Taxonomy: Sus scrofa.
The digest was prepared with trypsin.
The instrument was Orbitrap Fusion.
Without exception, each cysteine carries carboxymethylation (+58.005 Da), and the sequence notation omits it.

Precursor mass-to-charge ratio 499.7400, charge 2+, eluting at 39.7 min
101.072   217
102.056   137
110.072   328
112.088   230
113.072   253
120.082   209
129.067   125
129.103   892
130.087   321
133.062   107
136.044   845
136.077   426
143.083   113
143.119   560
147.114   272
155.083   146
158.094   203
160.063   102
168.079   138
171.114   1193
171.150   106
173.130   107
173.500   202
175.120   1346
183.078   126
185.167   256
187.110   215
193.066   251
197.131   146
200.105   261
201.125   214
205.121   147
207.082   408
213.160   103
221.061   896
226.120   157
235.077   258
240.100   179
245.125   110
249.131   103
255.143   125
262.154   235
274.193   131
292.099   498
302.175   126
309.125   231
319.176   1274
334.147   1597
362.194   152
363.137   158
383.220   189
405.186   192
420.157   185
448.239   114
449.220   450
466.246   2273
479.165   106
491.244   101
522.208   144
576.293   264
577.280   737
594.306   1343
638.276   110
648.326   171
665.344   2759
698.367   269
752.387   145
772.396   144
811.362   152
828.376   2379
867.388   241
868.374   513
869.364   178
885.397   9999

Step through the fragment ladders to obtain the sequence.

The precursor at m/z 499.7400, charge 2+, has a neutral mass of 997.465 Da.

y series | from C-terminus | start H2O + H+ (19.018):
y1 175.120: +156.102 = R
y2 262.154: +87.034 = S
y3 319.176: +57.022 = G
y4 466.246: +147.070 = F
y5 594.306: +128.060 = Q
y6 665.344: +71.038 = A
y7 828.376: +163.032 = M(+31.99)
y8 885.397: +57.021 = G
Delta (MH+ - last y): 113.08 = L/I

b-ion ladder, read starting at the N-terminus, from a single proton (1.007):
b2 171.114: +170.107 = a gap consistent with A + V, or G + L/I
b3 334.147: +163.033 = M(+31.99)
b4 405.186: +71.039 = A

The matching sequence is IGM(diox)AQFGSR, which has a calculated mass of 997.465 Da. Caveat: nothing in these steps tells L from I.

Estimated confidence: high, 90%
Peaks accounted for: {"imm. Q": 101.07, "imm. R-17": 112.09, "imm. F": 120.08, "a2": 143.12, "y1-17": 158.09, "b2": 171.11, "y1": 175.12, "int(GM(diox)-28)": 193.07, "int(AQ)": 200.11, "int(M(diox)A-28)": 207.08, "int(GM(diox))": 221.06, "int(M(diox)A)": 235.08, "y2-17": 245.13, "y2": 262.15, "int(GM(diox)A)": 292.10, "y3": 319.18, "b3": 334.15, "int(M(diox)AQ)": 363.14, "b4": 405.19, "int(GM(diox)AQ)": 420.16, "y4-18": 448.24, "y4-17": 449.22, "y4": 466.25, "y5-18": 576.29, "y5-17": 577.28, "y5": 594.31, "y6": 665.34, "y7": 828.38, "y8-18": 867.39, "y8-17": 868.37, "y8": 885.40}